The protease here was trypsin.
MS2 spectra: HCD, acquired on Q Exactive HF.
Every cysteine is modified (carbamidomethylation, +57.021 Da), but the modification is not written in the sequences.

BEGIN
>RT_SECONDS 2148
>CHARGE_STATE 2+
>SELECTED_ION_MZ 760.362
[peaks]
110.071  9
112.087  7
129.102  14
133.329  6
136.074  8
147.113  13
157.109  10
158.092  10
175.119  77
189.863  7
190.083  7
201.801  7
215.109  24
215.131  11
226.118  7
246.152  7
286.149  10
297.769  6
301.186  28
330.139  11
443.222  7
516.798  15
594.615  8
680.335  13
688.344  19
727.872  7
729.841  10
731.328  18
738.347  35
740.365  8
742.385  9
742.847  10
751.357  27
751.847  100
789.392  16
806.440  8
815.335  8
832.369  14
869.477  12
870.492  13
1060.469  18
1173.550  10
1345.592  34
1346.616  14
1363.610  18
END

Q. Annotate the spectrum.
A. 175.119: y(1), 688.344: y(6), 789.392: y(7), 1363.610: y(13), 286.149: b(2), 731.328: b(7), 832.369: b(8), 1060.469: b(10), 1173.550: b(11), 1345.592: b(13), 157.109: y(1)-H2O, 158.092: y(1)-NH3, 330.139: y(3)-NH3, 443.222: y(4)-NH3, 751.357: precursor-H2O++, 751.847: precursor-NH3++, 112.087: immonium R-NH3

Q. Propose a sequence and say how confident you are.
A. REGTGTETPMIGDR, confident, 99%

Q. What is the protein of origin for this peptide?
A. Peptidyl-prolyl cis-trans isomerase FKBP4 (FKBP4, Q9TRY0, Bos taurus), residues 39 to 52; number of other genes with the same peptide: 1.